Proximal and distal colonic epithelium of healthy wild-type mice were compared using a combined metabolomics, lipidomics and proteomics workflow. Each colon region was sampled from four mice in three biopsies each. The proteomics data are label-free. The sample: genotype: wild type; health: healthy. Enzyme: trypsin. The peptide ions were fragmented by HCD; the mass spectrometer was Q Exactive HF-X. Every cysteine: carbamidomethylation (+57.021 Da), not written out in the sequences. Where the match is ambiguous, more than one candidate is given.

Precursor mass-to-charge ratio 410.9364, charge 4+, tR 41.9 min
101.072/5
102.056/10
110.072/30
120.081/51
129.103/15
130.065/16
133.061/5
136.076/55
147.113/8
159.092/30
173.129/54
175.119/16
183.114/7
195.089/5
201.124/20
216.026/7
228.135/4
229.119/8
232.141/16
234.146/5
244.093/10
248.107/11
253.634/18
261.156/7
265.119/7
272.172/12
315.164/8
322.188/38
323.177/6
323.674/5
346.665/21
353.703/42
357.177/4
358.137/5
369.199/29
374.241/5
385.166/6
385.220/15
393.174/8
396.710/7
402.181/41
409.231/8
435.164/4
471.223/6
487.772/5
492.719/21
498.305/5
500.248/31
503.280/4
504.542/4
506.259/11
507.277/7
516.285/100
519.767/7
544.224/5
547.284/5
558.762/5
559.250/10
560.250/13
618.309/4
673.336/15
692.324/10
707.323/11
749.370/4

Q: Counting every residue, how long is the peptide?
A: Residue count: 13.

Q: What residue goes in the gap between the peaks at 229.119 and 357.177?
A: The two peaks differ by 128.058; this matches glutamine (Q), residue mass 128.059.

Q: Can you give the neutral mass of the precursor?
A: 1639.716 Da. Working: subtract the proton mass 1.00728 from the m/z, then multiply by 4.

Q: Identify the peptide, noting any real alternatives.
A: {"IDQNWYEGEHHGR": 0.99}

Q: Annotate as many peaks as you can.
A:
136.076 → imm(Y)
402.181 → y7-H2O++
159.092 → imm(W)
110.072 → imm(H)
369.199 → y3
346.665 → y6++
492.719 → y8++
201.124 → a2
253.634 → y4++
232.141 → y2
175.119 → y1
506.259 → y4
692.324 → y6
102.056 → imm(E)
229.119 → b2
471.223 → b4
358.137 → DQN internal
101.072 → imm(Q)
357.177 → b3

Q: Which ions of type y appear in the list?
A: y1, y2, y3, y4, y6 and y8.

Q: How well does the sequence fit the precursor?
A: Calculated m/z: 410.9355; error: +2.3 ppm.